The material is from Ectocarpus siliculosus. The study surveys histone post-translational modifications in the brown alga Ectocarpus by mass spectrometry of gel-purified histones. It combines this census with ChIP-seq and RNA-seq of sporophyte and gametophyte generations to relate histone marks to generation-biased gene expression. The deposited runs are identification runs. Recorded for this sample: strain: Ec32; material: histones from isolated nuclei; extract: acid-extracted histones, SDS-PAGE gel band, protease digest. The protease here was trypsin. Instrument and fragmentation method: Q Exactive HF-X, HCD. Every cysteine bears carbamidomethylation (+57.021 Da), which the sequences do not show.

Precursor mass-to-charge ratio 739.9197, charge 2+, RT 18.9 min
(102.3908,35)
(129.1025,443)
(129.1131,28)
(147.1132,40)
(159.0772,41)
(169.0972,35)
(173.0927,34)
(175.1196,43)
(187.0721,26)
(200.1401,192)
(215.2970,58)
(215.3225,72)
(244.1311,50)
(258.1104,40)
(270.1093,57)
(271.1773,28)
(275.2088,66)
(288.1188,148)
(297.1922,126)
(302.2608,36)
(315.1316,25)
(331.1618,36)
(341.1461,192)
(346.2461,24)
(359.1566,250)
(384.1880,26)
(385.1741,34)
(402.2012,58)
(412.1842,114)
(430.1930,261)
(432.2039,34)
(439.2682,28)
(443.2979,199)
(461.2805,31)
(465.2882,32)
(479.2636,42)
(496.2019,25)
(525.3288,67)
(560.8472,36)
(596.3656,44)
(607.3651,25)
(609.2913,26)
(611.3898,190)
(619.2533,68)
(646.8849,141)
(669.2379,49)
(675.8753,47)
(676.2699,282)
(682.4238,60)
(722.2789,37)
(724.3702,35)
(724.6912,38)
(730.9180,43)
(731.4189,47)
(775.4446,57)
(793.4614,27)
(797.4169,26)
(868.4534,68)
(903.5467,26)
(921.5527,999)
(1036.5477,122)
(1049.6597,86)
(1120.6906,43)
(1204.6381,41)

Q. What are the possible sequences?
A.
  ADTAAKPAAAPAPAKK 0.99

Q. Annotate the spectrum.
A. y10 at 921.5527, y1-H2O at 129.1025, b5 at 430.1930, b4 at 359.1566, y4 at 443.2979, b4-H2O at 341.1461, int(AK) at 200.1401, y6 at 611.3898, b3 at 288.1188, y14++ at 646.8849, int(AKP) at 297.1922, b12 at 1036.5477, b5-H2O at 412.1842, y11 at 1049.6597, b10 at 868.4534, y11++ at 525.3288, y2 at 275.2088, y7 at 682.4238, a5 at 402.2012, b3-H2O at 270.1093, int(TAA) at 244.1311, parent-H2O++ iso1 at 731.4189, y13++ at 596.3656, y12 at 1120.6906, parent-H2O++ at 730.9180, int(PAAAPA) at 479.2636, b14 at 1204.6381, a2 at 159.0772, y1 at 147.1132, a4 at 331.1618, y12++ at 560.8472, int(PA) at 169.0972, int(TA) at 173.0927, y10++ at 461.2805, int(AAK) at 271.1773, b9 at 797.4169, b2 at 187.0721, y3 at 346.2461

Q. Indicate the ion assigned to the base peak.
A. m/z 921.5527 corresponds to y10, i.e. the last 10 residues (PAAAPAPAKK), charge 1+.

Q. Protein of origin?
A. ZNF598/HEL2 PAH domain-containing protein (Esi_0638_0005, D7G5E7), residues 894 to 909.

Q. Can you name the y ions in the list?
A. y1, y2, y3, y4, y6, y7, y10, y11, y12, y13 and y14.